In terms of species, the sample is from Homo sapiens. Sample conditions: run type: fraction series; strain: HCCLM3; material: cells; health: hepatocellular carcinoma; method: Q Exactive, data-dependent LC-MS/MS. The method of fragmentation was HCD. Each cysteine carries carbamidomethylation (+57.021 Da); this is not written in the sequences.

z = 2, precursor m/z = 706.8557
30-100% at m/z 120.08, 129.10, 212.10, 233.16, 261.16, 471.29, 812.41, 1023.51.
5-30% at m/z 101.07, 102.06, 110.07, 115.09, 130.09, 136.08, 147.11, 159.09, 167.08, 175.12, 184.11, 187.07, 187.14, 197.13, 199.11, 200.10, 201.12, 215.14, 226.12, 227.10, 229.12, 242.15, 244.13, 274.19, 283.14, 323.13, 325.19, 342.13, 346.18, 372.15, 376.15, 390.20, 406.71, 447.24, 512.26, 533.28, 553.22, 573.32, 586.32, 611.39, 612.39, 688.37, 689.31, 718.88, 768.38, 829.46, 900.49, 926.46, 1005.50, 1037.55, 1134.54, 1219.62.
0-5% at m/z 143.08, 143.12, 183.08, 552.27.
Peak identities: 147.11: y1, 471.29: y4, 586.32: y5, 812.41: y7, 406.71: y7 2+, 926.46: y8, 1023.51: y9, 512.26: y9 2+, 261.16: b2, 390.20: b3, 129.10: y1-H2O, 130.09: y1-NH3, 244.13: y2-NH3, 1005.50: y9-H2O, 1134.54: b10-H2O, 233.16: a2, 184.11: int. PN-CO, 199.11: int. EP-CO, 212.10: int. PN, 227.10: int. EP, 325.19: int. PLN, 342.13: int. PED, 552.27: int. PEDPL, 553.22: int. PNPED, 102.06: immonium E, 120.08: immonium F
Best match: FLEPNPEDPLNK - near certain, 98%
PTMs: none; Chemical formula: C64H97N15O21; Precursor mass error: -1.1 ppm; Intensity explained: 67%; Protein match: NEDD8-conjugating enzyme Ubc12 (UBE2M, P61081); Residues: 136-147